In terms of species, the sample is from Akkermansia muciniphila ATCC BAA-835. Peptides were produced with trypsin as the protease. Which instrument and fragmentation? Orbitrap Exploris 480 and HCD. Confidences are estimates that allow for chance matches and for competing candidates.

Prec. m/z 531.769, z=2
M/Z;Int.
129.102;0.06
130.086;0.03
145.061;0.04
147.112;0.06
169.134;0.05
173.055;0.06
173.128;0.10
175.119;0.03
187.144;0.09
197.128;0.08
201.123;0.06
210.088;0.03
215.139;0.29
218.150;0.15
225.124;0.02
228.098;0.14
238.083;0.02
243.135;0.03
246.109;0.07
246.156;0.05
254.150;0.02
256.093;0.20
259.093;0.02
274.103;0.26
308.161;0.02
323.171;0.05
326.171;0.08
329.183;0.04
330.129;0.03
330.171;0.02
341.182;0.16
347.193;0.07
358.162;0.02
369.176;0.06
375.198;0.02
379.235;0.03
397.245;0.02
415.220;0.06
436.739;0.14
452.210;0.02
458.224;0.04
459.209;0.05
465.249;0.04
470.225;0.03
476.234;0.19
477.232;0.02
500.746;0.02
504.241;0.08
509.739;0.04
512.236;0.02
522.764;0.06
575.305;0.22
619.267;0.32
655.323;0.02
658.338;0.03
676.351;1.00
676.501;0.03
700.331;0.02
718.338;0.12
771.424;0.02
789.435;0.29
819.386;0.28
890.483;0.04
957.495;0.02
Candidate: DGTITVEEAK (confidence 99%)
Molecular formula: C44H75N11O19
Calculated monoisotopic mass: 1061.5241 Da
Bonds covered: 8 of 9
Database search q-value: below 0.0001
Protein match: Chaperonin GroEL (groEL, B2UKV8)
Position in protein: 171-180
Labelled peaks: y1 (147.11), y2 (218.15), y3 (347.19), y4 (476.23), y5 (575.31), y6 (676.35), y7 (789.44), y8 (890.48), b2 (173.06), b3 (274.10), y1-18 (129.10), y1-17 (130.09), y2-17 (201.12), y3-18 (329.18), y4-18 (458.22), y4-17 (459.21), y6-18 (658.34), y7-18 (771.42), y8-18^2 (436.74), y9-18^2 (465.25), b3-18 (256.09), b4-18 (369.18), b5-18 (470.23), a2 (145.06), a3 (246.11), precursor-18^2 (522.76), int TI-28 (187.14), int TI-18 (197.13), int TI (215.14), int EE (259.09), int EEA (330.13), int VEE (358.16)
Further peaks fit a co-eluting peptide: EITVDEEAR/2 at m/z 531.26, with y1 (175.12), b2 (243.14), y2 (246.16), y3 (375.20), y4 (504.24), y5 (619.27), y6 (718.34), y7 (819.39)